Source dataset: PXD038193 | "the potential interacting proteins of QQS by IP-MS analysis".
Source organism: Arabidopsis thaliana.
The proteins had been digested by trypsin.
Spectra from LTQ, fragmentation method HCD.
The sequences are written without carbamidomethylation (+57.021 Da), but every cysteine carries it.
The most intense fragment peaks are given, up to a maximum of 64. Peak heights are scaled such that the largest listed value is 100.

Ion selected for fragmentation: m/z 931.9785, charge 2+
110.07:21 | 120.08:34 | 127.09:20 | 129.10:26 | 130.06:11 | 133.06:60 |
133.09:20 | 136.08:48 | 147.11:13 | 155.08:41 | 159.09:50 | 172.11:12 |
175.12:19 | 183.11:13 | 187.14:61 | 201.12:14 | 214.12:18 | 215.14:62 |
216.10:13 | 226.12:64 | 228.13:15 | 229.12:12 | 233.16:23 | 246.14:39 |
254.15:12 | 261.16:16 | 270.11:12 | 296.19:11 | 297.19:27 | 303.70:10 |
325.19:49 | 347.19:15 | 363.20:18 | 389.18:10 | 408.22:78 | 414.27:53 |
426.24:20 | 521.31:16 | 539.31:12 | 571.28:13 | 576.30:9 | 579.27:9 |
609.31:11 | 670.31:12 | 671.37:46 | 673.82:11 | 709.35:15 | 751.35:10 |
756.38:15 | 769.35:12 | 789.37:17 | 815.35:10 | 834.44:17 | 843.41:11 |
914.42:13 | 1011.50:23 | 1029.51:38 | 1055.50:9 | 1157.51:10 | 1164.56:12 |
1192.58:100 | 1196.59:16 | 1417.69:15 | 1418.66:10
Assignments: 1192.58 b10, 226.12 int(PGA), 133.06 y1, 325.19 int(LPN), 136.08 imm(Y), 671.37 y7, 246.14 y2, 1029.51 b9, 120.08 imm(F), 233.16 a2, 1011.50 b9-H2O, 110.07 imm(H), 426.24 int(PGAVT), 834.44 y8, 261.16 b2, 1417.69 b13, 347.19 y3, 228.13 y2-H2O, 709.35 b13^2+, 756.38 b6, 539.31 int(PGAVTI), 229.12 y2-NH3, 673.82 b12^2+, 843.41 b7, 389.18 int(YPGA)
Peptide call: FLPNHFSSVYPGAVTIN
Reliability: confident, 99%
Precursor mass error: +3.3 ppm | Share of listed intensity explained: 47% | Bonds covered: 10 of 16 | Organism: Arabidopsis thaliana